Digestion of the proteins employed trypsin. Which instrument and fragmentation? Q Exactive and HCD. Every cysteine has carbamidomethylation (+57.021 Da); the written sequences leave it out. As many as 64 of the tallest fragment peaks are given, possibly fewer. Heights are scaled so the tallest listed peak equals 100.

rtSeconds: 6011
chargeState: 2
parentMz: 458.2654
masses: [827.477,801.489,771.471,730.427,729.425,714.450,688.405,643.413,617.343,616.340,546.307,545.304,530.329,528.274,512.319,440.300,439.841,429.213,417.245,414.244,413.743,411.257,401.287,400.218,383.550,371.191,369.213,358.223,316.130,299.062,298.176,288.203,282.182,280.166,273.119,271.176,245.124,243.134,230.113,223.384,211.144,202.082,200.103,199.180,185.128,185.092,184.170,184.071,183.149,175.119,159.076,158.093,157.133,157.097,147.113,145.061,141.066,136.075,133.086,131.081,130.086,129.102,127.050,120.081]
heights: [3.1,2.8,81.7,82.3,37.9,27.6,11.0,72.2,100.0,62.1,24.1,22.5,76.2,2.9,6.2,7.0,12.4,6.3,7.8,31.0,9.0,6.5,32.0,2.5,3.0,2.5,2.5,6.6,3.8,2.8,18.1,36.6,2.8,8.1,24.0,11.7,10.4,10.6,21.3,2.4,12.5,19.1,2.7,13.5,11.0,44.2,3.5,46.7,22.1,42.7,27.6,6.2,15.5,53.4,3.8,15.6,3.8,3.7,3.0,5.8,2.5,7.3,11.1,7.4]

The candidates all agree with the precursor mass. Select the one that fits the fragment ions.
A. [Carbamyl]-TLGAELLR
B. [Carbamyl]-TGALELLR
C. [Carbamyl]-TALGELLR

B, namely [Carbamyl]-TGALELLR.

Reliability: 90%
Fragment ions: 145.061 = b1; 158.093 = y1-NH3; 175.119 = y1; 184.071 = b2-H2O; 202.082 = b2; 245.124 = a3; 271.176 = y2-NH3; 273.119 = b3; 288.203 = y2; 371.191 = internal GALE; 401.287 = y3; 512.319 = y4-H2O; 530.329 = y4; 643.413 = y5; 714.450 = y6; 771.471 = y7